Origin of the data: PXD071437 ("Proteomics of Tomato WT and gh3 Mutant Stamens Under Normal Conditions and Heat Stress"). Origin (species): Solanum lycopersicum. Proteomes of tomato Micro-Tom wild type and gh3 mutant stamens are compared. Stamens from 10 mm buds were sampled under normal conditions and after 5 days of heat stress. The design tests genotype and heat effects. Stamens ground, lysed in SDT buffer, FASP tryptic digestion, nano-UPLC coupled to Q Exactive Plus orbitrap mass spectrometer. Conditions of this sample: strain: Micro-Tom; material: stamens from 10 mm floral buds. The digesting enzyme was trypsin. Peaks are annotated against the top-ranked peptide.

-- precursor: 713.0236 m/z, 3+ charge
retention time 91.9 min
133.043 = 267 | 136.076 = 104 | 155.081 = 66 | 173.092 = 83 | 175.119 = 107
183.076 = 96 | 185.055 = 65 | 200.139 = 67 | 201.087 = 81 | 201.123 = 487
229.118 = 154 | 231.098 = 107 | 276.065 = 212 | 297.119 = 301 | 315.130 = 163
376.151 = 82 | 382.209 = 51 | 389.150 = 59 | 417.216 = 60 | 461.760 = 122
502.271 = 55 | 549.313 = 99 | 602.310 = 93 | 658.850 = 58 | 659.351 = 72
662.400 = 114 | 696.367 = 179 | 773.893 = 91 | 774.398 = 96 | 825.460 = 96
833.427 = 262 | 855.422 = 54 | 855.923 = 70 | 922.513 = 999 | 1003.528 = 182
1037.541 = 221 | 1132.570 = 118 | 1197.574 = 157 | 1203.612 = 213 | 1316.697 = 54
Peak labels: y_1 = 175.119, y_6 = 696.367, y_7 = 833.427, y_7++ = 417.216, y_9 = 1003.528, y_9++ = 502.271, y_10 = 1132.570, y_11 = 1203.612, y_11++ = 602.310, y_12 = 1316.697, y_12++ = 658.850, y_14++ = 773.893, y_15++ = 855.422, b_2 = 201.087, b_3 = 315.130, b_2-H2O = 183.076, b_3-H2O = 297.119, a_2 = 173.092, Imm-Y = 136.076, y_12++ M+1 = 659.351, y_14++ M+1 = 774.398, y_15++ M+1 = 855.923
Sequence: EANLYTEIAEGIHSYGITR
P(correct): 99%
Not ruled out: -
Modifications: none
Chemical formula: C94H145N25O32
Mass error: +0.1 ppm
Cleavages seen: 11 of 18
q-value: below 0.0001
Protein match: Probable N-acetyl-gamma-glutamyl-phosphate reductase, chloroplastic (NAGPR, K4B381)
Residues: 247-265
Protein's organism: Solanum lycopersicum
Observed mass: 2136.049 Da
Residues the ladder does not order: E1-A2, T6-E7, G11-I12, S14-T18